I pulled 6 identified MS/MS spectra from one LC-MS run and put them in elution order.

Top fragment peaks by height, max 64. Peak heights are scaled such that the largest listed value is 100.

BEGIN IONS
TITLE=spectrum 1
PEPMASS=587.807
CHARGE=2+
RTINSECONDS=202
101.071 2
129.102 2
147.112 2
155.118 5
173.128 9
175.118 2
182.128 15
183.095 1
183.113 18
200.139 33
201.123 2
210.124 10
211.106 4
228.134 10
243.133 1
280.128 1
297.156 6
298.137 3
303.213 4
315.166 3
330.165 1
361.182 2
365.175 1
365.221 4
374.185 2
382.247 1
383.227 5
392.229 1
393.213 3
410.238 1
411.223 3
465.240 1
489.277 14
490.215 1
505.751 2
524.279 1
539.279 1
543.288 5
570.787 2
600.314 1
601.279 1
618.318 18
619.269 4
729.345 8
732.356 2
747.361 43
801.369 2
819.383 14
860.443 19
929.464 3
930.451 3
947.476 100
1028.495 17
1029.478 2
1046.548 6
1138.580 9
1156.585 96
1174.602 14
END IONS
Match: QVSIEEGERK - 0.99
Matched peaks: a1 at 101.071, y1-H2O at 129.102, y1 at 147.112, int SI-CO at 173.128, int SI-H2O at 183.113, a2 at 200.139, int SI at 201.123, b2-H2O at 210.124, b2-NH3 at 211.106, b2 at 228.134, int IE at 243.133, b3-H2O at 297.156, b3-NH3 at 298.137, y2 at 303.213, b3 at 315.166, int SIE at 330.165, y6-H2O++ at 365.175, y6++ at 374.185, b4-H2O at 410.238, b4-NH3 at 411.223, y8-H2O++ at 465.240, y4 at 489.277, b9-H2O++ at 505.751, b5-H2O at 539.279, y5-H2O at 600.314, y5 at 618.318, y6-H2O at 729.345, y6 at 747.361, y7 at 860.443, y8-H2O at 929.464, y8-NH3 at 930.451, y8 at 947.476, b9 at 1028.495, y9 at 1046.548, precursor at 1174.602

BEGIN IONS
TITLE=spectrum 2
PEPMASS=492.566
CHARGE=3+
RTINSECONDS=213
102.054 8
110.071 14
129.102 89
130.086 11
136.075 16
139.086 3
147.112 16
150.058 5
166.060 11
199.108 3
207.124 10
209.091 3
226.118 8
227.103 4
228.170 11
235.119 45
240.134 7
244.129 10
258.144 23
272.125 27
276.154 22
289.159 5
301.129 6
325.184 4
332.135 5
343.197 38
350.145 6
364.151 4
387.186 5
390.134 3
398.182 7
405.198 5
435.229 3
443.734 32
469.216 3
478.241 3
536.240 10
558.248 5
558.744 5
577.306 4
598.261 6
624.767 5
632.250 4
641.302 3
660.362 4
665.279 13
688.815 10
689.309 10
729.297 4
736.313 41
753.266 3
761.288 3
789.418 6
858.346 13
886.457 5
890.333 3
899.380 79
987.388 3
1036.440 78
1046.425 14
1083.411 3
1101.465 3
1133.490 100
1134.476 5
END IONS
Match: VKDPHYAEMEEK - 0.99
Matched peaks: E immonium at 102.054, H immonium at 110.071, y1-H2O at 129.102, y1-NH3 at 130.086, Y immonium at 136.075, y1 at 147.112, int PH-CO at 207.124, b2 at 228.170, int PH at 235.119, int KD at 244.129, y2-H2O at 258.144, y2 at 276.154, b5++ at 289.159, int HY at 301.129, b3-H2O at 325.184, b3 at 343.197, int DPH at 350.145, int YAE at 364.151, y3-H2O at 387.186, int EME at 390.134, int PHY at 398.182, y3 at 405.198, int PHYA at 469.216, int KDPH at 478.241, y4 at 536.240, y9-H2O++ at 558.248, y9-NH3++ at 558.744, b5 at 577.306, int PHYAE at 598.261, y10++ at 624.767, y5 at 665.279, y11++ at 688.815, int PHYAEM at 729.297, y6 at 736.313, y7 at 899.380, y8 at 1036.440, y9 at 1133.490

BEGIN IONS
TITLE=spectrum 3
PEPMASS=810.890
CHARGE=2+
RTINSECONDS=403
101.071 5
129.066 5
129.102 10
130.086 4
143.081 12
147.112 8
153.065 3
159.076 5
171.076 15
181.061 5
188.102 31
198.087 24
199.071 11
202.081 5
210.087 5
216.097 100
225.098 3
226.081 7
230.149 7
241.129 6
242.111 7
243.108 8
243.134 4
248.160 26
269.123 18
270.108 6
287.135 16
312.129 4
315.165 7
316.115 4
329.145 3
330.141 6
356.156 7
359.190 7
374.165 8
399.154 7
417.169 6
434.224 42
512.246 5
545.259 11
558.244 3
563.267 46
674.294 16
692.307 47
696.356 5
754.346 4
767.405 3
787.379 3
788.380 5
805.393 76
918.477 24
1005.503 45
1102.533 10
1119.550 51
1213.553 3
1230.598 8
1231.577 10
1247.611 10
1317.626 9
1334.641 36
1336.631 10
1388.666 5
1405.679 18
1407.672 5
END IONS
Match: NTASQNSILEEGETK - 0.99
Matched peaks: Q immonium at 101.071, y1-H2O at 129.102, y1-NH3 at 130.086, y1 at 147.112, int AS at 159.076, a2 at 188.102, b2-H2O at 198.087, b2-NH3 at 199.071, int NS at 202.081, b2 at 216.097, y2-H2O at 230.149, int QN at 243.108, int LE at 243.134, y2 at 248.160, b3-H2O at 269.123, b3-NH3 at 270.108, b3 at 287.135, int SQN-H2O at 312.129, int NSI at 315.165, int EEG at 316.115, int SQN at 330.141, b4-H2O at 356.156, y3-H2O at 359.190, b4 at 374.165, int SQNS at 417.169, y4 at 434.224, y5-H2O at 545.259, y5 at 563.267, y6-H2O at 674.294, y6 at 692.307, y7-H2O at 787.379, y7 at 805.393, y8 at 918.477, y9 at 1005.503, y10-NH3 at 1102.533, y10 at 1119.550, y11 at 1247.611, y12-NH3 at 1317.626, y12 at 1334.641, y13 at 1405.679

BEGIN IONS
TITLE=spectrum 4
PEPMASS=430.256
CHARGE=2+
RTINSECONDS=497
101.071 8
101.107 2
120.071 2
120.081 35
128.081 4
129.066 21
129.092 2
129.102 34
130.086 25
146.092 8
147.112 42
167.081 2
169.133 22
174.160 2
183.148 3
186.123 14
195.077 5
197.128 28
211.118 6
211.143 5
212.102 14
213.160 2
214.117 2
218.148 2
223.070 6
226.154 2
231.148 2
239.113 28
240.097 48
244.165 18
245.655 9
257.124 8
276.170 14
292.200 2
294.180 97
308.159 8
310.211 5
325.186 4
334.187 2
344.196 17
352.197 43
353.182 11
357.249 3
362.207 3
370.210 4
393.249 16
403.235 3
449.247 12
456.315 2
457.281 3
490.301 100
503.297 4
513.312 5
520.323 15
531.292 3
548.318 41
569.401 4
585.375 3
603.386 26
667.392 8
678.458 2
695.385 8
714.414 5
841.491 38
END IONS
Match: QQLPVFK - 0.85; QQIPVFK - 0.15
Leucine and isoleucine cannot be told apart here.
Matched peaks under the best match: a1 at 101.071, K immonium at 101.107, F immonium at 120.081, y1-H2O at 129.102, y1-NH3 at 130.086, y1 at 147.112, int PV-CO at 169.133, int LP-CO at 183.148, int PV at 197.128, int LP at 211.143, b2-H2O at 239.113, b2-NH3 at 240.097, y4++ at 245.655, b2 at 257.124, y2-H2O at 276.170, y2 at 294.180, int LPV at 310.211, int PVF at 344.196, b3-H2O at 352.197, b3-NH3 at 353.182, b3 at 370.210, y3 at 393.249, b4-H2O at 449.247, int LPVF at 457.281, y4 at 490.301, b5-H2O at 548.318, y5 at 603.386, b6-H2O at 695.385, y6-NH3 at 714.414

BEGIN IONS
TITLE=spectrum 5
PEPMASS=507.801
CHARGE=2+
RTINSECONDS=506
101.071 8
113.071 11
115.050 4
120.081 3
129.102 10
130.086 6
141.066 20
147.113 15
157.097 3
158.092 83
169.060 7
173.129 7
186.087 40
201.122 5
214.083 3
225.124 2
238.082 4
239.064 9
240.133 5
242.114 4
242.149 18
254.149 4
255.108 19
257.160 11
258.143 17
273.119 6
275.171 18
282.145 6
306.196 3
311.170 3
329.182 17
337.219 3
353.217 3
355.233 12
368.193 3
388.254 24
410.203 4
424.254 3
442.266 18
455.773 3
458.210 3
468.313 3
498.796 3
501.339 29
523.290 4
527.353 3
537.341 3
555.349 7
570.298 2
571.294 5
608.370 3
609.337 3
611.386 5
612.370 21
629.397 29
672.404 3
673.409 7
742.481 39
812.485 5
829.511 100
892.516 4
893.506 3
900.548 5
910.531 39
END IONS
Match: NASLQLLQK - 0.99
Matched peaks: Q immonium at 101.071, y1-H2O at 129.102, y1-NH3 at 130.086, y1 at 147.113, a2 at 158.092, b2-NH3 at 169.060, int SL-CO at 173.129, b2 at 186.087, int SL at 201.122, int LQ at 242.149, b3-H2O at 255.108, y2-H2O at 257.160, y2-NH3 at 258.143, b3 at 273.119, y2 at 275.171, int SLQ-H2O at 311.170, int SLQ at 329.182, int LQL at 355.233, b4-H2O at 368.193, y3 at 388.254, y8-NH3++ at 442.266, precursor-H2O++ at 498.796, y4 at 501.339, b6-H2O at 609.337, y5-NH3 at 612.370, y5 at 629.397, y6 at 742.481, y7-NH3 at 812.485, y7 at 829.511, y8 at 900.548

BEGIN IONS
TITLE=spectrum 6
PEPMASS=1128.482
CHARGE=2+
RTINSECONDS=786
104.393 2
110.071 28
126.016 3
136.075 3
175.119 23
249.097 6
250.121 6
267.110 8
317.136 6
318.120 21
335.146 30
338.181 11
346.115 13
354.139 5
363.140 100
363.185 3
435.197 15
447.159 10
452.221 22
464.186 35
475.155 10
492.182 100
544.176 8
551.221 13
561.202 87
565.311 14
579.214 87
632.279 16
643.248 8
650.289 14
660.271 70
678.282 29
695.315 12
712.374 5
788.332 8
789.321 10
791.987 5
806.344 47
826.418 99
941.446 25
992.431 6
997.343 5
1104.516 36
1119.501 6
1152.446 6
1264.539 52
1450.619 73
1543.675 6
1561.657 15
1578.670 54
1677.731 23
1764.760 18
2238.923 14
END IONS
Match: (-17.03)-QNHESVQWC(+57.02)YDNFINYR - 0.99
Matched peaks: H immonium at 110.071, Y immonium at 136.075, y1 at 175.119, int HE-H2O at 249.097, int HE at 267.110, a3 at 335.146, y2 at 338.181, b3-NH3 at 346.115, int HES at 354.139, b3 at 363.140, y3-NH3 at 435.197, y3 at 452.221, a4 at 464.186, b4-NH3 at 475.155, b4 at 492.182, a5 at 551.221, b5-H2O at 561.202, y4 at 565.311, b5 at 579.214, a6 at 650.289, b6-H2O at 660.271, b6 at 678.282, y5 at 712.374, b7-H2O at 788.332, b7-NH3 at 789.321, b7 at 806.344, y6 at 826.418, y7 at 941.446, b8 at 992.431, y8 at 1104.516, b9 at 1152.446, y9 at 1264.539, y10 at 1450.619, y11-NH3 at 1561.657, y11 at 1578.670, y12 at 1677.731, y13 at 1764.760

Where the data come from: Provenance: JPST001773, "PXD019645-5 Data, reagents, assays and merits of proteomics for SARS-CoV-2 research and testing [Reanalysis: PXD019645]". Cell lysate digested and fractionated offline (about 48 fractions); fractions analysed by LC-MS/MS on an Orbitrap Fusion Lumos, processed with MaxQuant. The proteins had been digested by trypsin. Source instrument: Orbitrap Fusion Lumos.